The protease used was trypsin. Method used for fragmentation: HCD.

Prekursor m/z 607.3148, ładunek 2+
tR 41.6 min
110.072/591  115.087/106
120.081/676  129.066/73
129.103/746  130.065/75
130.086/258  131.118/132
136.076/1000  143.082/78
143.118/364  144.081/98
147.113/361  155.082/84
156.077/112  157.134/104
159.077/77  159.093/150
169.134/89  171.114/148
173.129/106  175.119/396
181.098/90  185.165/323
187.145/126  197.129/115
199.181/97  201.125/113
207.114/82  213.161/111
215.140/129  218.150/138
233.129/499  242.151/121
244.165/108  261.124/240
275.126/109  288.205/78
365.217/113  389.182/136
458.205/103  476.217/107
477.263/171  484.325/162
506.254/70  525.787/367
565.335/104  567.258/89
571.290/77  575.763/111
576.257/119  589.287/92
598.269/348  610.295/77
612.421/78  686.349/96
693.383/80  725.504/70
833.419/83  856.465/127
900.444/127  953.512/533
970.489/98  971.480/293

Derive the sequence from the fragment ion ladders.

The precursor sits at m/z 607.3148 with charge 2+, so the neutral mass is 1212.615 Da.

y ladder from the C-terminus, baseline water + proton = 19.018:
y1 147.113: +128.095 = K
y2 218.150: +71.037 = A
y3 365.217: +147.067 = F
y5 565.335: +200.118 = a gap that may be L/I + S, or T + V (this step gives no order)
y6 693.383: +128.048 = Q
y7 856.465: +163.082 = Y
y8 953.512: +97.047 = P
From the final y ion to the full peptide (MH+): 260.11 = a gap that may be L/I + M(+15.99), or P + Y (this step gives no order)

These singly charged ions give only part of the sequence: [gap 260.11]PYQ[gap 200.118]FAK.

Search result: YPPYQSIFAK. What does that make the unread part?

260.11 Da is YP, whose residues add up to 260.116.
200.118 Da is SI, whose residues add up to 200.116.
The peptide's calculated mass is 1212.618 Da.

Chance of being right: 0.99
Identified fragments:
147.11	y1
218.15	y2
365.22	y3
565.34	y5
693.38	y6
856.47	y7
953.51	y8
477.26	y8++
525.79	y9++
261.12	b2
129.10	y1-H2O
130.09	y1-NH3
201.13	y2-NH3
233.13	a2
389.18	int PYQ
476.22	int PYQS
686.35	int PPYQSI
120.08	immonium F
136.08	immonium Y